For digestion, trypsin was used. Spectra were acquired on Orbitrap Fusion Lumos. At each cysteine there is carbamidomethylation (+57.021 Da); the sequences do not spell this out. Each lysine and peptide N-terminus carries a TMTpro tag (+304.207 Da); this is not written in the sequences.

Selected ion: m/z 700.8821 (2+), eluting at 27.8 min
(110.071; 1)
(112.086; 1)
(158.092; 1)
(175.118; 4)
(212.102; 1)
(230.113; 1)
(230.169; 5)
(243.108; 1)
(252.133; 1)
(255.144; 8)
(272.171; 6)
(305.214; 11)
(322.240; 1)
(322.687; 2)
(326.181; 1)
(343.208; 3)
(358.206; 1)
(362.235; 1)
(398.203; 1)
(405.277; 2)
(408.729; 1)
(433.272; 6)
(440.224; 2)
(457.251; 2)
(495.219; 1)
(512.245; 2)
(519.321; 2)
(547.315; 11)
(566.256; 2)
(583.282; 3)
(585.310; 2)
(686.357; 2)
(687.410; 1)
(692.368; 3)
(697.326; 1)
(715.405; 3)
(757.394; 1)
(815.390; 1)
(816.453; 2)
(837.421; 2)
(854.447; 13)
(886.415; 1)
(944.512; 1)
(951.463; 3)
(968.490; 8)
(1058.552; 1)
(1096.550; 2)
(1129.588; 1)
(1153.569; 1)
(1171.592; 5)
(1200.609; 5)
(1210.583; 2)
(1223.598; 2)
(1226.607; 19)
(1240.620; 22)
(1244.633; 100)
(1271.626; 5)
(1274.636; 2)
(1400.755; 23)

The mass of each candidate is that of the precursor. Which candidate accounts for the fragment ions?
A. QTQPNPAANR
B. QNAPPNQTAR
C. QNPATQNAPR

QNPATQNAPR, option C.

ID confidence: 99%
Peak labels: 112.086 is immonium R-NH3 | 158.092 is y1-NH3 | 175.118 is y1 | 255.144 is y2-NH3 | 272.171 is y2 | 305.214 is whole tag | 326.181 is y3-NH3 | 343.208 is y3 | 398.203 is int PATQ | 405.277 is a1 | 433.272 is b1 | 440.224 is y4-NH3 | 457.251 is y4 | 512.245 is int PATQN | 519.321 is a2 | 547.315 is b2 | 583.282 is int PATQNA | 585.310 is y5 | 686.357 is y6 | 687.410 is a4 | 692.368 is precursor-NH3 2+ | 715.405 is b4 | 757.394 is y7 | 816.453 is b5 | 837.421 is y8-NH3 | 854.447 is y8 | 944.512 is b6 | 951.463 is y9-NH3 | 968.490 is y9 | 1058.552 is b7 | 1129.588 is b8 | 1400.755 is precursor